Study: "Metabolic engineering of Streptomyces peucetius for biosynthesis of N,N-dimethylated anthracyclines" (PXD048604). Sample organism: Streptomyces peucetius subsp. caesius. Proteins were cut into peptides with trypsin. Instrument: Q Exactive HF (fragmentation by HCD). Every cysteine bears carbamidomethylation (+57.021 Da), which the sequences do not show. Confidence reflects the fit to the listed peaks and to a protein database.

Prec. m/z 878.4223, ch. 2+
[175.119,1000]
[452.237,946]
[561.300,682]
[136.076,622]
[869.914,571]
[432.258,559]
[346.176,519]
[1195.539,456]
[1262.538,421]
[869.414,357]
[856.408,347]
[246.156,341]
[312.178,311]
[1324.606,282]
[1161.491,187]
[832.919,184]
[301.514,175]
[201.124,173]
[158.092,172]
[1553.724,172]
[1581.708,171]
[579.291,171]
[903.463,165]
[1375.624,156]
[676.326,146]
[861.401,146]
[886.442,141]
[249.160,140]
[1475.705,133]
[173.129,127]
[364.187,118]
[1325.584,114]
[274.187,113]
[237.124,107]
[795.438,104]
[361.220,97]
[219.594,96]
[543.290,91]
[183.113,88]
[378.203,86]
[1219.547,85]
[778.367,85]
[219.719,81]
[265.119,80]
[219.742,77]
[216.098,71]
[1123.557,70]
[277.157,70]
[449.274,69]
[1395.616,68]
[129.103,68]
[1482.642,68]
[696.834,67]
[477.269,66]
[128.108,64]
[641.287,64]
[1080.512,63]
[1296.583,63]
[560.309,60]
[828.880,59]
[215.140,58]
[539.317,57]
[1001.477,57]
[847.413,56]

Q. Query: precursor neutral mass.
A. Subtract 1.00728 from the m/z and multiply the result by 2: 1754.830 Da.

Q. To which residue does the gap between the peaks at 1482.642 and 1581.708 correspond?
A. The match is valine (V): gap 99.066, residue mass 99.068.

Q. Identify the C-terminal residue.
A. Arginine, written R.

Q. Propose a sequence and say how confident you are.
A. VTYLTCDARDEASVR (99%)

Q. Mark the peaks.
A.
y1: 175.12
y8^2: 452.24
y5: 561.30
imm(Y): 136.08
p-NH3^2: 869.91
y4: 432.26
b3-H2O: 346.18
b10: 1195.54
y11-NH3: 1262.54
p-H2O^2: 869.41
y10-NH3: 1161.49
b2: 201.12
y1-NH3: 158.09
a14: 1553.72
b14: 1581.71
y8: 903.46
y12-NH3: 1375.62
y6: 676.33
y8-NH3: 886.44
int(YL-CO): 249.16
a2: 173.13
b3: 364.19
y2: 274.19
int(TY-CO): 237.12
y3: 361.22
y5-H2O: 543.29
b2-H2O: 183.11
int(TYL): 378.20
y13^2: 778.37
int(TY): 265.12
int(YL): 277.16
a4: 449.27
b12: 1395.62
b13: 1482.64
y12^2: 696.83
b4: 477.27
b9: 1080.51
b5-H2O: 560.31
y14^2: 828.88
int(LT): 215.14
y9-NH3: 1001.48

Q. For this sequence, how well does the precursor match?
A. m/z calculated: 878.4202. Resulting error: +2.4 ppm.

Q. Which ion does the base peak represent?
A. The signal at m/z 175.119 is annotated y1: the last residue (R), charge 1+.

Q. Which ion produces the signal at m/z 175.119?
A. The signal at m/z 175.119 corresponds to y1, namely the last residue (R), charge 1+.

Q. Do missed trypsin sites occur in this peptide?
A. After R9; 1 in total.